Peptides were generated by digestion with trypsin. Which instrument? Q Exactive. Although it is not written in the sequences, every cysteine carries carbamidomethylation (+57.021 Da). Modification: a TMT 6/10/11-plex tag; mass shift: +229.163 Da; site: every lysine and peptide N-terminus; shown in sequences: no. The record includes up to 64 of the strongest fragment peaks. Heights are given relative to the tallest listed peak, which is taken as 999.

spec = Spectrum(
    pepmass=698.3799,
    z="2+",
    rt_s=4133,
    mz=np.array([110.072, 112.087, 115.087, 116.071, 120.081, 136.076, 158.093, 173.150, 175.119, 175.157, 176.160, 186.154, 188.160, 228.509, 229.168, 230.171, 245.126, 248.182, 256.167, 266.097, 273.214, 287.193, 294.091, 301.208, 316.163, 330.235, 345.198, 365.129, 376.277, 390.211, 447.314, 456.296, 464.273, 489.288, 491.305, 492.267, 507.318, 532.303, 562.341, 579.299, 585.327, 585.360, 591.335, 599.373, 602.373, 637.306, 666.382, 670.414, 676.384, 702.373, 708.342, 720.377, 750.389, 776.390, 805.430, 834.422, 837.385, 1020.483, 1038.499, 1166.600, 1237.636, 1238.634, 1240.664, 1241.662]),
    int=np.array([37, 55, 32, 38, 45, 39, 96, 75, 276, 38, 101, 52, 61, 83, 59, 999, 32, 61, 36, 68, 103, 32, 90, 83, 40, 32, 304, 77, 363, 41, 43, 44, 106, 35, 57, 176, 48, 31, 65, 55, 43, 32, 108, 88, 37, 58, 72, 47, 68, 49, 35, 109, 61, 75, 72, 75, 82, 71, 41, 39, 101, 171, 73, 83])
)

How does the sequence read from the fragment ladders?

The precursor's neutral mass is 1394.745 Da, given m/z 698.3799 and charge 2+.

y ions: C-terminus first, starting mass water plus a proton (19.018):
y1 376.277: +357.259 = K(+229.16)
y2 491.305: +115.028 = D
y3 562.341: +71.036 = A
y4 676.384: +114.043 = N
y5 805.430: +129.046 = E
Remaining mass between the last y ion and MH+: 590.32 = a gap, not read here

We read the b series from the N-terminus, starting from a proton (1.007):
b1 345.198: +344.191 = D with the terminal +229.16
b2 492.267: +147.069 = F
b3 591.335: +99.068 = V
b4 720.377: +129.042 = E
b5 834.422: +114.045 = N
b ion 1020.483: +186.061 = a mass that would fit W, or A + D, or E + G
Going from the last b ion to the whole peptide (MH+ minus water): 357.26 = K(+229.16)

Peptide match DFVENADK; calc. mass 1394.745 Da.

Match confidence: 0.99
What each peak is:
| m/z | ion |
|---|---|
| 230.171 | whole tag |
| 376.277 | y_1 |
| 345.198 | b_1 |
| 492.267 | b_2 |
| 720.377 | b_4 |
| 591.335 | b_3 |
| 464.273 | a_2 |
| 834.422 | b_5 |
| 805.430 | y_5 |
| 1020.483 | b_7 |
| 676.384 | y_4 |
| 562.341 | y_3 |
| 491.305 | y_2 |
| 702.373 | b_4-H2O |
| 120.081 | immonium F |